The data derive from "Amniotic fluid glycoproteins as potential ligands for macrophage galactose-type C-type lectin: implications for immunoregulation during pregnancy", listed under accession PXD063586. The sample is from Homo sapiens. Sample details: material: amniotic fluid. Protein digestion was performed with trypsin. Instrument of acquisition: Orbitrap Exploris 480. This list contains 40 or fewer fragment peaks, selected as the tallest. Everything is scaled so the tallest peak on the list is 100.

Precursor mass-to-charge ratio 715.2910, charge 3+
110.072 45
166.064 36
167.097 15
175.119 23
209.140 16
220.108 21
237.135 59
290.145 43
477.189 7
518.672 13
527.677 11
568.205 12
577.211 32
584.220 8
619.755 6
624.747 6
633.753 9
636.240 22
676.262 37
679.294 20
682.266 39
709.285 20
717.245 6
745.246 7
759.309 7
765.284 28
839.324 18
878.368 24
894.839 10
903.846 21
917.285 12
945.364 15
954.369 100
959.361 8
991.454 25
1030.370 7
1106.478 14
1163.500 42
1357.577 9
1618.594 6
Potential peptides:
1. VHTEC(cam)C(cam)H(cam)GDLLEC(cam)ADDR, 0.75
Measured neutral mass: 2142.851 Da
Annotated peaks:
  175.119 y1
  290.145 y2
  636.240 y5
  765.284 y6
  878.368 y7
  991.454 y8
  1106.478 y9
  1163.500 y10
  1357.577 y11
  679.294 y11 2+
  759.309 y12 2+
  839.324 y13 2+
  903.846 y14 2+
  954.369 y15 2+
  682.266 y16 3+
  237.135 b2
  577.211 b9 2+
  633.753 b10 2+
  894.839 y14-H2O 2+
  945.364 y15-H2O 2+
  568.205 b9-H2O 2+
  624.747 b10-H2O 2+
  209.140 a2
  709.285 precursor-H2O 3+
  110.072 immonium H